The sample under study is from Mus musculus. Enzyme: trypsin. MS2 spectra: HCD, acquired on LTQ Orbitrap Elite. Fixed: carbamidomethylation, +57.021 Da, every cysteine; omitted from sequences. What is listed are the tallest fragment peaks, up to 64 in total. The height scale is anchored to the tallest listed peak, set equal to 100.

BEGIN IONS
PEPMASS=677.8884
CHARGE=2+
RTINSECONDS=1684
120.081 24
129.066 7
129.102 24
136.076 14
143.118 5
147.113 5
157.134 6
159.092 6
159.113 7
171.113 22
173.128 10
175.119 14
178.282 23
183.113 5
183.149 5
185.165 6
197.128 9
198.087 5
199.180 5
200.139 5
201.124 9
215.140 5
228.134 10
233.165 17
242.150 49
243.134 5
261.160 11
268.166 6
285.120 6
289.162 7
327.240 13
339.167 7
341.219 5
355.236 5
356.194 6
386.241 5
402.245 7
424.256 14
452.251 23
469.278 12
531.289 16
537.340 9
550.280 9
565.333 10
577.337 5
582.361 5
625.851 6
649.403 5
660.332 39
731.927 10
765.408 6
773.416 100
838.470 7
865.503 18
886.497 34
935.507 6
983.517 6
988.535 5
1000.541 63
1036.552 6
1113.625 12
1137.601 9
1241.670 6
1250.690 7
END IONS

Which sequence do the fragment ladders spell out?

The precursor at m/z 677.8884 with charge 2+ has a neutral mass of 1353.762 Da.

y series, read from the C-terminus, beginning at water plus a proton (19.018):
y1 175.119: +156.101 = R
y2 289.162: +114.043 = N
y3 402.245: +113.083 = L/I
y4 531.289: +129.044 = E
y5 660.332: +129.043 = E
y6 773.416: +113.084 = L/I
y7 886.497: +113.081 = L/I
y8 1000.541: +114.044 = N
y9 1113.625: +113.084 = L/I
The whole peptide (MH+) lies 241.14 above the last y ion, matching maybe L/I + Q; order not shown

b series (read from the N-terminus; start 1.007, a proton):
b2 171.113: +170.106 = maybe A + V, or G + L/I; order not shown
b3 242.150: +71.037 = A
b4 355.236: +113.086 = L/I
b5 469.278: +114.042 = N
b6 582.361: +113.083 = L/I

From these steps alone: [170.106]ALNLLEELNR. L is written for L/I.

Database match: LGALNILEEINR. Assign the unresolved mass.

- LG: calculated 170.106, observed 170.106
Whole peptide: calculated 1353.762 Da, measured 1353.762.

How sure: very strong
Peak identities: 129.07 (int(GA)); 143.12 (a2); 171.11 (b2); 175.12 (y1); 200.14 (int(LN-CO)); 215.14 (int(LE-CO)); 228.13 (int(LN)); 242.15 (b3); 243.13 (int(LE)); 289.16 (y2); 327.24 (a4); 341.22 (int(LNI)); 355.24 (b4); 356.19 (int(GALN)); 402.25 (y3); 452.25 (b5-NH3); 469.28 (b5); 531.29 (y4); 565.33 (b6-NH3); 582.36 (b6); 660.33 (y5); 773.42 (y6); 886.50 (y7); 983.52 (y8-NH3); 1000.54 (y8); 1113.63 (y9)